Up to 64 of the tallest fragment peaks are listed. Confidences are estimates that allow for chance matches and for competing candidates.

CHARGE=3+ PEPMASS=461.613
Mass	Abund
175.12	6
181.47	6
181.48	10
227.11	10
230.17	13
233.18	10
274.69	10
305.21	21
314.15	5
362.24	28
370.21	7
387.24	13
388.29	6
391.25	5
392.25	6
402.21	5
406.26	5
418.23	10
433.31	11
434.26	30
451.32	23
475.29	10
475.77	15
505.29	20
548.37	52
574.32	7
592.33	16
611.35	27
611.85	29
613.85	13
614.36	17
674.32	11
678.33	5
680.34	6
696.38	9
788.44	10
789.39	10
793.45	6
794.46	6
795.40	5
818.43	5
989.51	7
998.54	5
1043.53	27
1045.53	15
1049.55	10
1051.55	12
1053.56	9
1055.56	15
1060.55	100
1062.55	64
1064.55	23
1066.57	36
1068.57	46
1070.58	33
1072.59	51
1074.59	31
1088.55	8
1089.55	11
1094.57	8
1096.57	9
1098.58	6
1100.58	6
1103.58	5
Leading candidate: [TMTpro]-EASSRPK[TMTpro]
Confidence in the match: 99%
Could also be: nothing close
Molecular formula: C47[13C]14H105N13[15N]4O18; Explained intensity: 21%; Bond coverage: 5 of 6; Neutral mass: 1381.817 Da
Fragment matches: y2 (548.37), b1 (434.26), y1 (451.32), whole tag (305.21), b2 (505.29), b3 (592.33), y1-H2O (433.31), b5 2+ (418.23), y6 2+ (475.29), y2 2+ (274.69), b3-H2O (574.32), a1 (406.26), b5-NH3 (818.43)

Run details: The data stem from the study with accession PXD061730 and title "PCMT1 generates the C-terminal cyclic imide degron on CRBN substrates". Species listed for the study: Homo sapiens and Mus musculus. Recorded for this sample: run type: fraction series; material: hippocampus; tmt channels: wild type and Crbn knockout mice (4 each); fraction: 4. Digested with trypsin. Spectra were acquired by HCD fragmentation; the instrument was Orbitrap Eclipse.